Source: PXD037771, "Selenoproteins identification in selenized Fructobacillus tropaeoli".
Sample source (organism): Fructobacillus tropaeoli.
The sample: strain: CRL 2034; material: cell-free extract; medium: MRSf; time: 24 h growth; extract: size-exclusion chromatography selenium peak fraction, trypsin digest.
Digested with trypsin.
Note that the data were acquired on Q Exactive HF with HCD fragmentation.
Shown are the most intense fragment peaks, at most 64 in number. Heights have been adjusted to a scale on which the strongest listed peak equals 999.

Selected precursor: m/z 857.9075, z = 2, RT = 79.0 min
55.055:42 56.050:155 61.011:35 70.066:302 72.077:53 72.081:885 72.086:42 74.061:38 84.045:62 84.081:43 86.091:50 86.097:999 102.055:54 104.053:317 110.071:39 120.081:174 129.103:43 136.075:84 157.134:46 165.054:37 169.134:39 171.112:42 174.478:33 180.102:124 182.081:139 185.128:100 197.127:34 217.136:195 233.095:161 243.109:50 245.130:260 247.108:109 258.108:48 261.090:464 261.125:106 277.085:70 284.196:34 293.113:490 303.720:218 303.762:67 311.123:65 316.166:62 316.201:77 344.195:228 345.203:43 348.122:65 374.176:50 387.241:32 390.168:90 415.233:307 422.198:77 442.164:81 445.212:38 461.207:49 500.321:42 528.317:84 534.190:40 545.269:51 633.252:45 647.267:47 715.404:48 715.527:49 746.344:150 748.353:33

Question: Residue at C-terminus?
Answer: Tyrosine [Y].

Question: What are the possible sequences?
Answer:
1. IM[+15.9949]EAGEVPFVALMEY, almost certain

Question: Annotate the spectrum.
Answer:
182.08,y1
311.12,y2
442.16,y3
261.13,b2
390.17,b3
461.21,b4
647.27,b6
746.34,b7
293.11,y2-H2O
197.13,b2-CH4SO
157.13,int(AL-CO)
171.11,int(VA)
185.13,int(AL)
233.10,int(ME-CO)
245.13,int(PF)
258.11,int(EAG)
261.09,int(ME)
277.09,int(M[+15.9949]E)
284.20,int(VAL)
344.20,int(VPF)
348.12,int(M[+15.9949]EA)
374.18,int(LME)
415.23,int(PFVA)
445.21,int(ALME)
528.32,int(PFVAL)
70.07,imm P
72.08,imm V
84.05,imm E-H2O
86.10,imm L/I
102.06,imm E
104.05,imm M
120.08,imm F
136.08,imm Y

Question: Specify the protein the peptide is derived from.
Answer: Adenine phosphoribosyltransferase (apt, A0A3F3GYN1), residues 163 to 177.